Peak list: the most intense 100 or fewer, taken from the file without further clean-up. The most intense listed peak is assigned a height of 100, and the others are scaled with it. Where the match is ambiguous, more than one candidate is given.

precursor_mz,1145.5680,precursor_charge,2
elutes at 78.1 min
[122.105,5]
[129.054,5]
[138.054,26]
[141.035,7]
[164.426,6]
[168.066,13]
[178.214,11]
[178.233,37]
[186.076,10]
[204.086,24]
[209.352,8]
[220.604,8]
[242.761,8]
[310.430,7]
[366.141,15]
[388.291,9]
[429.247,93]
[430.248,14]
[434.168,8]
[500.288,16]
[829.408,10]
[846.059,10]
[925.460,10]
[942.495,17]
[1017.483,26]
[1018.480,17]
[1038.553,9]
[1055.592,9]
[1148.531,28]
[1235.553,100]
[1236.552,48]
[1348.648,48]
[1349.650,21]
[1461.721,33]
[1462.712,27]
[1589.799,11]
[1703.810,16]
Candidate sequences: {"AVTDSINQLISMC[+57.0215]TQQAPGQK": "90%"}
Molecular formula: C94H160N28O34S2 | Theoretical neutral mass: 2289.1093 Da | Bond coverage: 9 of 20 | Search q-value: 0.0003 | Precursor neutral mass: 2289.121 Da | Order not fixed by the main ion series: A1-I6, C13-Q16, P18-K21
Peaks accounted for: y11 1235.55; y4 429.25; y12 1348.65; y11 iso1 1236.55; y13 1461.72; y10 1148.53; y9 1017.48; y12 iso1 1349.65; b9 942.50; y9 iso1 1018.48; y15 1703.81; y5 500.29; y4 iso1 430.25; y14 1589.80; b8 829.41; b9-NH3 925.46; b10 1055.59; b10-NH3 1038.55

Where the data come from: Protease: trypsin. Instrument: Orbitrap Fusion Lumos; fragmentation: HCD.